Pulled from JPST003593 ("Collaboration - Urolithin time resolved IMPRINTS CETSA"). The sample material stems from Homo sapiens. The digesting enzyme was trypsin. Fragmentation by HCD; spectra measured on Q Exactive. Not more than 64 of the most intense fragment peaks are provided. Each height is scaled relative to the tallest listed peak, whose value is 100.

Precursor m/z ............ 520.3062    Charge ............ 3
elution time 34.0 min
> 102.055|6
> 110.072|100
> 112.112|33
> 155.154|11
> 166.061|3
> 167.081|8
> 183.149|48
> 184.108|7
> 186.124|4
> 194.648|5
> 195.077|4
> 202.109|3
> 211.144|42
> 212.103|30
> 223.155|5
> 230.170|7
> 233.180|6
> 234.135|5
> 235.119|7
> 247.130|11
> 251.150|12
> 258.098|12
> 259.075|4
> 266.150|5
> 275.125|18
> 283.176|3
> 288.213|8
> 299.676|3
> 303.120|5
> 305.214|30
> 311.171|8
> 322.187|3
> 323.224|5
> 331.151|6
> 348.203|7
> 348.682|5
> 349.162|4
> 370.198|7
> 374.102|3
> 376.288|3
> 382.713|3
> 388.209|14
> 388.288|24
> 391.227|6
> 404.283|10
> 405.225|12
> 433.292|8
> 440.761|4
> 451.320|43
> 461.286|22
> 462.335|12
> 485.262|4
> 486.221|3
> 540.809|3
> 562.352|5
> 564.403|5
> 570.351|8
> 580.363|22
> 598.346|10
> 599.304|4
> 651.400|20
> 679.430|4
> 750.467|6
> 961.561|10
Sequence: [+304.2071]-DEFLVAEK[+304.2071]
Chance of being right: 90%
Modified residues: a TMTpro tag on the N-terminus and a TMTpro tag on K8
Molecular formula: C59[13C]14H117N11[15N]4O21
Monoisotopic mass: 1557.8900 Da
Share of listed intensity explained: 17%
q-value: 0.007
From protein: Gamma-tubulin complex component 3 (TUBGCP3, Q96CW5)
Residues: 50-57
Protein's organism: Homo sapiens
Neutral mass: 1557.897 Da
Ions assigned: 102.055 [immonium E]; 305.214 [intact tag]; 451.320 [y1]; 562.352 [y2-H2O]; 580.363 [y2]; 651.400 [y3]; 750.467 [y4]